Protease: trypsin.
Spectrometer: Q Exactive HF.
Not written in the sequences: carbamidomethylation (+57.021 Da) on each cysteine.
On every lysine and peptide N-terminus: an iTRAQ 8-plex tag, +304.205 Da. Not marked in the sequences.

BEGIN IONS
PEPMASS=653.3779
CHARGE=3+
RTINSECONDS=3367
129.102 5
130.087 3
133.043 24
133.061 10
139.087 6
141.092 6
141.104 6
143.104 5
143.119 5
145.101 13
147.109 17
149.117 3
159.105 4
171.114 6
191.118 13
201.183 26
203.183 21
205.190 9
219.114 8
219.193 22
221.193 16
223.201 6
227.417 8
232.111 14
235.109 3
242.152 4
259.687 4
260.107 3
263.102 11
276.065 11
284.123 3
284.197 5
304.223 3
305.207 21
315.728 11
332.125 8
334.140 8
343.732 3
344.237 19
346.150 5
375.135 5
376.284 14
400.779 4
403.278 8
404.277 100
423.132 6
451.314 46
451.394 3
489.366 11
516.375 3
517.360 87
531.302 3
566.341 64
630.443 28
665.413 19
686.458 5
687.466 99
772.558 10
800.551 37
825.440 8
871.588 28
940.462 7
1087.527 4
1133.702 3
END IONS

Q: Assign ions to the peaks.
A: y1 +K at 451.31, y2 +D at 566.34, y3 +V at 665.41, y4 +C at 825.44, y5 +D at 940.46, y6 +F at 1087.53, b1 +V at 404.28, b2 +I at 517.36, b3 +I at 630.44, b4 +G at 687.47, b5 +L at 800.55, b6 +A at 871.59, a1 at 376.28, a2 at 489.37, a5 at 772.56, int(FD) at 263.10, int(DC) at 276.07, int(IIG) at 284.20, int(AFD) at 334.14, int(FDC) at 423.13, immonium C(cam) at 133.04

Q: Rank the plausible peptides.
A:
- VIIGLAFDCVDK (prob. 0.99)

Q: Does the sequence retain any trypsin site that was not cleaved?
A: Missed cleavages: none.